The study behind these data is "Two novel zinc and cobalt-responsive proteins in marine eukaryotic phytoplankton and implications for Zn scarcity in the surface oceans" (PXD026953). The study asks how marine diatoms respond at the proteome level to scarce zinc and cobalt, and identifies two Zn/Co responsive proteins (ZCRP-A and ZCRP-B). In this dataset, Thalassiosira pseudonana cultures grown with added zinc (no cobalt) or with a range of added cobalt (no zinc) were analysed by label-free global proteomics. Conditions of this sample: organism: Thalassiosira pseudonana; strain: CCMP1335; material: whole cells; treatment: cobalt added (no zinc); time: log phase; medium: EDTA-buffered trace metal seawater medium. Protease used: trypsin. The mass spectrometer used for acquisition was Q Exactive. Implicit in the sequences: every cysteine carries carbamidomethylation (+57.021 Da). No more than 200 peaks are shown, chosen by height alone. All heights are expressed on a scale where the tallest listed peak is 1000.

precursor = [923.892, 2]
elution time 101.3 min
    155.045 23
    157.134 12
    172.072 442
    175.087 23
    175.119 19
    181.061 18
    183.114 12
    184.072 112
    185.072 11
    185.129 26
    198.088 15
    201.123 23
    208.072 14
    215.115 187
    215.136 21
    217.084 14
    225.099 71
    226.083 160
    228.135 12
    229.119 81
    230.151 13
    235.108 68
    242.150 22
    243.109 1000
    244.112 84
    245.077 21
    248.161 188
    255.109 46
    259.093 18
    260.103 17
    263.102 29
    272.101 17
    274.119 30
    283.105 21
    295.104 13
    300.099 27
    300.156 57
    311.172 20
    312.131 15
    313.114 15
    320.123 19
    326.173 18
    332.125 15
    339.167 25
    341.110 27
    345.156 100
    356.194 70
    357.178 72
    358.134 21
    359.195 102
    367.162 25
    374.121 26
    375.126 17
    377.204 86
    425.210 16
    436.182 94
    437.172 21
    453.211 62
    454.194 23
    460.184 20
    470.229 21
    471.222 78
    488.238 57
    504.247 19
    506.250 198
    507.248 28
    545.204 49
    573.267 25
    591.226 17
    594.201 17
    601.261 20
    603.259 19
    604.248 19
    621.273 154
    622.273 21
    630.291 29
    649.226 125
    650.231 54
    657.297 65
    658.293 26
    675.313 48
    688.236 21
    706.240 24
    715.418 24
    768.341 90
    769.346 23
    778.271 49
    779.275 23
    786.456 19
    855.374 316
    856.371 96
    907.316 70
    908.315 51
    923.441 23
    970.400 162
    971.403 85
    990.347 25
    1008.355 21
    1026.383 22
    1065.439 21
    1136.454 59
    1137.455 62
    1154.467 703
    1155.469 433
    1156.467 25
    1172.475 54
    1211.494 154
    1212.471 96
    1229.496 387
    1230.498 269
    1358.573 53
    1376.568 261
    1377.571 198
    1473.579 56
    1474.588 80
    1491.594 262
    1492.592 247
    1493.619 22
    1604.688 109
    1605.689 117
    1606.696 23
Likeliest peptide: NGALDFGW[Oxidation]DSFDEETK (confidence 0.90)
PTMs: oxidation on W8 | Molecular formula: C81H111N19O31 | Monoisotopic mass: 1845.7693 Da | Matched intensity: 81% | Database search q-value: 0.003 | Order taken from the database: N1-G2, T15-K16
Identified fragments: 243.109 b3, 1154.467 y9-H2O, 172.072 b2, 1155.469 y9-H2O isotope, 1229.496 y10, 855.374 y7, 1230.498 y10 isotope, 1491.594 y12, 1376.568 y11, 1492.592 y12 isotope, 506.250 y4, 1377.571 y11 isotope, 248.161 y2, 215.115 a3, 970.400 y8, 226.083 b3-NH3, 1211.494 y10-H2O, 621.273 y5, 1605.689 y13 isotope, 1604.688 y13, 359.195 y3-H2O, 856.371 y7 isotope, 1212.471 y10-NH3, 768.341 y6, 377.204 y3, 971.403 y8 isotope, 244.112 b3 isotope, 229.119 internal-LD, 1474.588 y12-H2O isotope, 471.222 b5, 357.178 internal-GALD, 225.099 b3-H2O, 356.194 b4, 235.108 internal-SF, 657.297 b7-H2O, 453.211 b5-H2O, 488.238 y4-H2O, 300.156 internal-ALD, 1473.579 y12-H2O, 1172.475 y9, 675.313 b7, 263.102 internal-DF, 374.121 internal-DEE, 185.129 internal-AL, 339.167 b4-NH3, 1156.467 y9-H2O 2nd isotope, 454.194 b5-NH3, 155.045 b2-NH3, 769.346 y6 isotope, 1606.696 y13 2nd isotope, 201.123 internal-LD-CO, 242.150 internal-GAL, 245.077 internal-DE, 622.273 y5 isotope, 601.261 b6-NH3, 320.123 internal-DFG, 603.259 y5-H2O, 604.248 y5-NH3, 259.093 internal-EE, 260.103 internal-GW[Oxidation], 217.084 internal-DE-CO, 230.151 y2-H2O, 157.134 internal-AL-CO